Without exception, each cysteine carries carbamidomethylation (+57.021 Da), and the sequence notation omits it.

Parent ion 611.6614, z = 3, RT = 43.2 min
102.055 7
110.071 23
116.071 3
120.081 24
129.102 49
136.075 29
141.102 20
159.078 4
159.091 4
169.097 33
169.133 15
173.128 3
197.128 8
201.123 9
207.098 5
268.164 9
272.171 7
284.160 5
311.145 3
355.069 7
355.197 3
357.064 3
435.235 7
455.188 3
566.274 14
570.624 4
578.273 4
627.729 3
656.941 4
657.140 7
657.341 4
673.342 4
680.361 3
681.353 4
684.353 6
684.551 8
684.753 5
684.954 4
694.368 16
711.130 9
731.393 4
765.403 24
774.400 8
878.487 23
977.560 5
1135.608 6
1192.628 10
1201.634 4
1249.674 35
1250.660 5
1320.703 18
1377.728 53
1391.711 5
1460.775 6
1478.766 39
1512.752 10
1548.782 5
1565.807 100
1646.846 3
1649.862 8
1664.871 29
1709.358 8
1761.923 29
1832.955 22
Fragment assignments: [(136.075, "Y immonium"), (141.102, "a2"), (159.078, "internal TG"), (169.097, "b2"), (169.133, "internal PV-CO"), (173.128, "internal TV-CO"), (197.128, "internal PV"), (201.123, "internal TV"), (268.164, "b3"), (272.171, "y2"), (284.160, "internal PVS"), (355.197, "b4"), (435.235, "y3"), (566.274, "y4"), (680.361, "y14-H2O(2+)"), (694.368, "y5"), (765.403, "y6"), (774.400, "y16-H2O(2+)"), (878.487, "y7"), (977.560, "y8"), (1249.674, "y12"), (1250.660, "b15-NH3"), (1320.703, "y13"), (1377.728, "y14"), (1460.775, "y15-H2O"), (1478.766, "y15"), (1548.782, "y16-NH3"), (1565.807, "y16"), (1646.846, "y17-H2O"), (1664.871, "y17"), (1761.923, "y18"), (1832.955, "prec")]
Possible identities:
1. APVSTGAGGGTVLAKMYPR (confident, 99%)
Modified residues: none
Elemental formula: C80H133N23O24S
Backbone bonds with an ion: 14 of 18
From protein: Gastrin-releasing peptide (Grp, Q8R1I2)
Position in protein: 24-42

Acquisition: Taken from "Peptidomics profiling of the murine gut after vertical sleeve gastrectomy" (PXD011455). The sample was taken from Mus musculus. Recorded for this sample: extract: 80% acetonitrile supernatant, HLB solid phase extraction, reduced and alkylated peptides. No protease digestion was performed before the peptides were measured. MS/MS acquired on Q Exactive.